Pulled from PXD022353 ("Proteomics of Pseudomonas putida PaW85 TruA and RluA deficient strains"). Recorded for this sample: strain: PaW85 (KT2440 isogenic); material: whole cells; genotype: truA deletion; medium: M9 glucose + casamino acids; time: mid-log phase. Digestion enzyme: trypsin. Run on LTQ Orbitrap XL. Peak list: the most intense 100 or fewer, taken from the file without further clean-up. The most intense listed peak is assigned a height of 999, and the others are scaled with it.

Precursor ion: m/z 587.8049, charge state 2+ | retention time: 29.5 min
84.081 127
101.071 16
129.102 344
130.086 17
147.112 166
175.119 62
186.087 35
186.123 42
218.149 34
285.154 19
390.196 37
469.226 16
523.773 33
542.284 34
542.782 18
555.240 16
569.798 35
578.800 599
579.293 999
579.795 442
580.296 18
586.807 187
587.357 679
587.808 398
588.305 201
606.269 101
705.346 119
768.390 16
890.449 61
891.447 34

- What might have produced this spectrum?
  * QGVGKVTDNEK | 0.99

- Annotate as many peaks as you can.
  147.11 [y(1)]; 390.20 [y(3)]; 606.27 [y(5)]; 705.35 [y(6)]; 890.45 [y(8)]; 523.77 [y(10)++]; 186.09 [b(2)]; 285.15 [b(3)]; 129.10 [y(1)-H2O]; 130.09 [y(1)-NH3]; 768.39 [b(8)-NH3]; 101.07 [a(1)]; 578.80 [precursor-H2O++]; 579.29 [precursor-NH3++]; 186.12 [internal-GK]; 84.08 [imm(K-NH3)]; 579.80 [precursor-NH3++ isotope]; 580.30 [precursor-NH3++ 2nd isotope]; 891.45 [y(8) isotope]

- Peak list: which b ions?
  b2 and b3.

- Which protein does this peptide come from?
  UPF0337 protein PP_4561 (PP_4561, Q88EA5), residues 21 to 31.

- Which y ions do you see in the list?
  y1, y3, y5, y6, y8 and y10.

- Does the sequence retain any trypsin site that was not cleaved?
  The enzyme failed to cut after K5, giving a count of 1.